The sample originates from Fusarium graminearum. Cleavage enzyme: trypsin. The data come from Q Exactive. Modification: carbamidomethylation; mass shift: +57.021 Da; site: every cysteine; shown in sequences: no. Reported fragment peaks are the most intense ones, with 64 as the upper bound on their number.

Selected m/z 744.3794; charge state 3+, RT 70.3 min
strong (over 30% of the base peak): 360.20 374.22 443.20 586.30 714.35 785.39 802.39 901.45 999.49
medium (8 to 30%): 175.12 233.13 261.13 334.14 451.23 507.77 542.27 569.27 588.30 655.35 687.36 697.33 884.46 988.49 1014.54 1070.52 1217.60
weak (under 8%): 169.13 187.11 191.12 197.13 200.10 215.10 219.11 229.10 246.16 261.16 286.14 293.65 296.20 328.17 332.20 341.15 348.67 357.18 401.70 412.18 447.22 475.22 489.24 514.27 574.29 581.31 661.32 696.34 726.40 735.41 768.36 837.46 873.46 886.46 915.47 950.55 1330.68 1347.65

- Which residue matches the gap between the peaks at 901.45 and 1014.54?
  The residue mass of leucine or isoleucine (L/I) is 113.08, which matches the gap of 113.09.

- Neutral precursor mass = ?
  2230.116 Da, which is the difference m/z − 1.00728 multiplied by 3.

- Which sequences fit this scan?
  M[Oxidation]IVPMVDVIFADVAQPDQAR, probability 99%

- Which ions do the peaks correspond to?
  y1 175.12 | internal-VD-CO 187.11 | internal-FA-CO 191.12 | b2-CH4SO 197.13 | internal-AQ 200.10 | internal-VD 215.10 | internal-FA 219.11 | internal-PM 229.10 | a2 233.13 | y2 246.16 | b2 261.13 | internal-IF 261.16 | internal-ADV 286.14 | y5^2 293.65 | b3-CH4SO 296.20 | internal-VPM 328.17 | a3 332.20 | internal-FAD 334.14 | internal-QPD 341.15 | y6-H2O^2 348.67 | b3 360.20 | y3 374.22 | internal-AQPD 412.18 | internal-PMVD 443.20 | internal-IFAD 447.22 | y4 489.24 | internal-PMVDV 542.27 | y5-NH3 569.27 | y5 586.30 | b5 588.30 | internal-PMVDVI 655.35 | b6 687.36 | y6-H2O 696.34 | y6-NH3 697.33 | y6 714.35 | y7-NH3 768.36 | y7 785.39 | b7 802.39 | a8 873.46 | y8 884.46 | b8 901.45 | b9-CH4SO 950.55 | y9 999.49 | b9 1014.54 | y10 1070.52 | y11 1217.60 | y12 1330.68